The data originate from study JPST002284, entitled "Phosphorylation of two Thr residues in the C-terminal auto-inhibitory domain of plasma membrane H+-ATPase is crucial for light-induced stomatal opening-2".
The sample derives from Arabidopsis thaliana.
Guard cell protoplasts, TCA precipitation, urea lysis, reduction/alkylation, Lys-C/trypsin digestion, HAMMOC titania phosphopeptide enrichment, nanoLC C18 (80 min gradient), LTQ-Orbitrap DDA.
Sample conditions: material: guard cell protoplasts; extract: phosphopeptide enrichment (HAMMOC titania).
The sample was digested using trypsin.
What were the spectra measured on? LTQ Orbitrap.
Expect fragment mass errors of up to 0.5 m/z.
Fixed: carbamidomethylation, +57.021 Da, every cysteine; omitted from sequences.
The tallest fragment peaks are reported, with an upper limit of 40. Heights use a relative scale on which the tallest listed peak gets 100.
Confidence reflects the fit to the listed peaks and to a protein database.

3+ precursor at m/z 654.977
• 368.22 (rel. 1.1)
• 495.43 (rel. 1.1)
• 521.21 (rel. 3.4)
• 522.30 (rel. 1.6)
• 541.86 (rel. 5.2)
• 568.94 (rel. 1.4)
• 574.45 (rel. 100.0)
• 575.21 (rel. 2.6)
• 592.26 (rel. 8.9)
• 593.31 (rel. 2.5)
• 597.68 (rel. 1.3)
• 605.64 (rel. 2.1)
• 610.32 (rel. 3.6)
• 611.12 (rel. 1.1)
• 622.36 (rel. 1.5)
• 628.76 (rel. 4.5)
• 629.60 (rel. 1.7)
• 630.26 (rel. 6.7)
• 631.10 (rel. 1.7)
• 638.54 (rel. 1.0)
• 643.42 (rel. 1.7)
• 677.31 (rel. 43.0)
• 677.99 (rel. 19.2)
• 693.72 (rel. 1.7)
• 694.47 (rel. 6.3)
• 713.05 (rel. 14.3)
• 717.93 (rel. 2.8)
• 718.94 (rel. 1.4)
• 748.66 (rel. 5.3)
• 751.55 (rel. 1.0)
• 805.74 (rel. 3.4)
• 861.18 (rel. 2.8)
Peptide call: ELPQAAPPGLGS(ph)PHQNNR [90%]
Mods: phosphorylation on S12 | Calculated monoisotopic mass: 1961.9109 Da | Share of listed intensity explained: 71% | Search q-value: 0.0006
Fragment assignments:
y16³⁺	574.45
y12²⁺	677.31
y13²⁺	713.05
b6-H2O	592.26
y14²⁺	748.66
b6	610.32
b5-H2O	521.21
b5-H2O isotope	522.30
b6 isotope	611.12